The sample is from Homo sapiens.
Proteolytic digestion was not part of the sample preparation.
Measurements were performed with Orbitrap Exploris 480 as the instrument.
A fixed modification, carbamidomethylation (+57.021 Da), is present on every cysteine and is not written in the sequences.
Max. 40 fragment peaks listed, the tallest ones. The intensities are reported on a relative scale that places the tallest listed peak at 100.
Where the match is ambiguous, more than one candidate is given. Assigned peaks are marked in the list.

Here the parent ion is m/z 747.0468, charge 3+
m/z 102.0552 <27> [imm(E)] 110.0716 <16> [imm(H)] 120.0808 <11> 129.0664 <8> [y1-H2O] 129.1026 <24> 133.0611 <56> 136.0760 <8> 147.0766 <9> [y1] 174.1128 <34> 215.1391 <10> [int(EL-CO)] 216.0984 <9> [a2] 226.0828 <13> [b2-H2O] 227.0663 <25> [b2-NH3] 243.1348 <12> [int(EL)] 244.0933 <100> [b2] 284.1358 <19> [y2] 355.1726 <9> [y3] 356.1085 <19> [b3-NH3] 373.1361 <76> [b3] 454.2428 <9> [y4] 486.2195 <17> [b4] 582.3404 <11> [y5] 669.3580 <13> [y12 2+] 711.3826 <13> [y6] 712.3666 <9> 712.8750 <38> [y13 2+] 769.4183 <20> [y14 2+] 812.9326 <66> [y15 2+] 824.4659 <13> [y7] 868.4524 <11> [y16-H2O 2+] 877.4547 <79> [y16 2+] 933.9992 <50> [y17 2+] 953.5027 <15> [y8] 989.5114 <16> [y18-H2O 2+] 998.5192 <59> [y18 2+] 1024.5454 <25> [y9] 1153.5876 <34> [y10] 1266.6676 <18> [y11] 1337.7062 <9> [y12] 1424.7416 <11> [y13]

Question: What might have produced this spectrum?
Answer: DQELESLSAIEAELEKVAHQ
Conf.: 0.99
Runners-up: none

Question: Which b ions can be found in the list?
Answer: b2, b3 and b4.